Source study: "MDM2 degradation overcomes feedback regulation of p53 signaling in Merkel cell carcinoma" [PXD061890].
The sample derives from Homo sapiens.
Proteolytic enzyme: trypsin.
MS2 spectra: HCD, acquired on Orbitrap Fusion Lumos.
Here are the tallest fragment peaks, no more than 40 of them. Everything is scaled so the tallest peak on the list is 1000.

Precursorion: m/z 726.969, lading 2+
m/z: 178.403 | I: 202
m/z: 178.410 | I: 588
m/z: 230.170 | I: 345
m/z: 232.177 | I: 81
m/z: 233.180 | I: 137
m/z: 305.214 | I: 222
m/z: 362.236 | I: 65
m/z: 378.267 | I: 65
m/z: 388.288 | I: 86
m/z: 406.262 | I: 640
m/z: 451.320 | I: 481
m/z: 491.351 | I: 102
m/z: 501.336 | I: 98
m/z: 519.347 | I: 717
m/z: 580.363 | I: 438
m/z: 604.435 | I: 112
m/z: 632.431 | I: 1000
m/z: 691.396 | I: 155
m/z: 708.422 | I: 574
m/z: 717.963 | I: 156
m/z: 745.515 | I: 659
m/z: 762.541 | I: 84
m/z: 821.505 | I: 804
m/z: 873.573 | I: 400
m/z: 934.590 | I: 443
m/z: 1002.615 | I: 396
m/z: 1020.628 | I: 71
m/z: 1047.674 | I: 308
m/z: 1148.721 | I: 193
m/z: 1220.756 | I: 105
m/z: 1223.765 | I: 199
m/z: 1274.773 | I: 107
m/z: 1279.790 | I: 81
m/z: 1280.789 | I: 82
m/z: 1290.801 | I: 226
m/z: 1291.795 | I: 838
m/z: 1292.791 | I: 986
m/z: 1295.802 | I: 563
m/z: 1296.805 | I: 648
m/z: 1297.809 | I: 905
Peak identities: y1 451.320, y2 580.363, y3 708.422, y4 821.505, y5 934.590, y6 1047.674, b1 406.262, b2 519.347, b3 632.431, b4 745.515, b5 873.573, b6 1002.615, y3-NH3 691.396, b2-H2O 501.336, a1 378.267, a2 491.351, a3 604.435, parent-H2O++ 717.963, cleaved tag 305.214
Top hit: [+304.2071]-TLLLQEK[+304.2071], 70%; [+304.2071]-TIILQEK[+304.2071], 10%; [+304.2071]-TILLQEK[+304.2071], 10%; [+304.2071]-TLILQEK[+304.2071], 10%
Precursor neutral mass: 1451.923 Da